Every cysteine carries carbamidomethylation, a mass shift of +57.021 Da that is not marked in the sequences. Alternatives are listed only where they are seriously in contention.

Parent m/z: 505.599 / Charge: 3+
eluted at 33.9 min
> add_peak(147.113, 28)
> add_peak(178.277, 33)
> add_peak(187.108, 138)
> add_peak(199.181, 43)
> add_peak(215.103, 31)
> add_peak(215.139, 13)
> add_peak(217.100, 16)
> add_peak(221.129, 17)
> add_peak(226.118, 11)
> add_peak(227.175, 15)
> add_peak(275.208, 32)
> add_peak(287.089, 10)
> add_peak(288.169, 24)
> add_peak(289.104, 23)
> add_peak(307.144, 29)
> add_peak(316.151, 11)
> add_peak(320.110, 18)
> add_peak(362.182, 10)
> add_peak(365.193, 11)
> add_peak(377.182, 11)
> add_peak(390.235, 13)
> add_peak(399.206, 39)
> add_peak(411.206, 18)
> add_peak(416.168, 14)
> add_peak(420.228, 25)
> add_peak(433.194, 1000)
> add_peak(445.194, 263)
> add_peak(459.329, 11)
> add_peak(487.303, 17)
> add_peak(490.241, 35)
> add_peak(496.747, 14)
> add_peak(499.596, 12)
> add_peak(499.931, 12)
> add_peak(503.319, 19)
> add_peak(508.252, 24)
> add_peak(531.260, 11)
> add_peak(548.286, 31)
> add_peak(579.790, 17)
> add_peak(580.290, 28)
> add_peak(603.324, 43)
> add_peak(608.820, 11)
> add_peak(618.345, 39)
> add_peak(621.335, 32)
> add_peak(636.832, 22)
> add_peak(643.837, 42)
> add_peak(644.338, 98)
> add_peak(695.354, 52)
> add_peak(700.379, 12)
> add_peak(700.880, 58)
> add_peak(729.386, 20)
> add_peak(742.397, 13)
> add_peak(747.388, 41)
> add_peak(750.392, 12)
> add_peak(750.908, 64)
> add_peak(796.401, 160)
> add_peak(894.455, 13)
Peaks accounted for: 147.113 y1 | 275.208 y2 | 390.235 y3 | 503.319 y4 | 618.345 y5 | 747.388 y6 | 894.455 y7 | 636.832 y10++ | 508.252 b4 | 621.335 b5 | 187.108 y3-NH3++ | 365.193 y6-H2O++ | 362.182 b3-H2O | 490.241 b4-H2O | 603.324 b5-H2O | 750.392 b6-H2O | 215.139 a2 | 499.596 prec-H2O+++ | 499.931 prec-H2O+++ isotope
Putative peptide: EIHQIFEDLDKK
Chance of being right: 99%
Formula: C68H107N17O22
Calculated monoisotopic mass: 1513.7777 Da
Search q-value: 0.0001
From protein: Ribosomal protein S6 kinase delta-1 (RPS6KC1, Q96S38)
Residues: 881-892
Stretches of unproven order: E1-I2, H3-Q4
Likely interfering peptide: DVTFQLCK, 2+, precursor 505.75. Ions: 215.103 b2 | 307.144 y2 | 316.151 b3 | 420.228 y3 | 548.286 y4 | 695.354 y5 | 796.401 y6

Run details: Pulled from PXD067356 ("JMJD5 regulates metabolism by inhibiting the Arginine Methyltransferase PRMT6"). Organisms in this study: Homo sapiens and Mus musculus. The study asks how the dioxygenase JMJD5 acts on its targets and identifies arginine hydroxylation of ISY1, which then inhibits PRMT6. These runs analyse ISY1 in the presence of wild-type or catalytically dead JMJD5, in triplicate, presumably to detect the JMJD5-dependent hydroxylation. Sample details: genotype: JMJD5 wild type. The digestion used trypsin. Data were collected with HCD fragmentation on Orbitrap Fusion Lumos.